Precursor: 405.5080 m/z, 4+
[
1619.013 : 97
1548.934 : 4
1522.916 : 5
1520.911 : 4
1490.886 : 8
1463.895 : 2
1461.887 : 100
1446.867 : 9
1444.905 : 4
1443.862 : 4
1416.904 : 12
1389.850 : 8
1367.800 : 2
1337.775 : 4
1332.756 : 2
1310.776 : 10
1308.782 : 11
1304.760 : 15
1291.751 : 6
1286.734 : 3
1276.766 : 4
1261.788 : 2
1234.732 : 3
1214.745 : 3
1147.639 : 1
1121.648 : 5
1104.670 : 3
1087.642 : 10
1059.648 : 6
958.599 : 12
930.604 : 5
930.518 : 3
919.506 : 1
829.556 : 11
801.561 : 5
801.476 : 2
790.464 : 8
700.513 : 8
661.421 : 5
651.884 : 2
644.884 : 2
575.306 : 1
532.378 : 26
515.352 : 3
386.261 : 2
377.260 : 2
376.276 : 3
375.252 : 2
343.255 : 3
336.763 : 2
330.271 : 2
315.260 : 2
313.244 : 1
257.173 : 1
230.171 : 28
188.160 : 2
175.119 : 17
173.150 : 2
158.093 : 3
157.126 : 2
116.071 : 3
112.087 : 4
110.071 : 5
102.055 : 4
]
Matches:
1) (tmt)-IK(tmt)EEEK(tmt)R (medium)
2) (tmt)-LK(tmt)EEEK(tmt)R (very low)
Leucine and isoleucine cannot be told apart here.
Precursor neutral mass: 1618.003 Da
Identified fragments, assuming the first: immonium E at 102.055, immonium R-NH3 at 112.087, y1-NH3 at 158.093, y1 at 175.119, tag ion at 230.171, a1 at 315.260, b1 at 343.255, y2-NH3 at 515.352, y2 at 532.378, y3 at 661.421, b2 at 700.513, y4 at 790.464, a3 at 801.561, b3 at 829.556, y5 at 919.506, a4 at 930.604, b4 at 958.599, a5 at 1059.648, b5 at 1087.642, y6 at 1276.766, a6 at 1416.904, b6 at 1444.905, precursor at 1619.013

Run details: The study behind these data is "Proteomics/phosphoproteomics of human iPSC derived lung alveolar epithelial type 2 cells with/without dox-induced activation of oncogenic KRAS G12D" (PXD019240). The origin of the sample is Homo sapiens. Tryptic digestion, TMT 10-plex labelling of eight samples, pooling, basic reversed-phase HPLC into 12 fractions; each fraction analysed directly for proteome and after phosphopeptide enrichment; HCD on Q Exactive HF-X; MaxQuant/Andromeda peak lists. Recorded for this sample: strain: iPSC line with NKX2-1 GFP and SFTPC tdTomato reporters; material: iPSC-derived alveolar epithelial type 2 cells; genotype: doxycycline-inducible KRAS G12D in AAVS1; extract: whole proteome; tmt mix: doxycycline vs vehicle. Enzyme: trypsin. Instrument = Q Exactive HF-X. Fragment peaks have been charge-reduced to 1+ wherever their charge could be determined.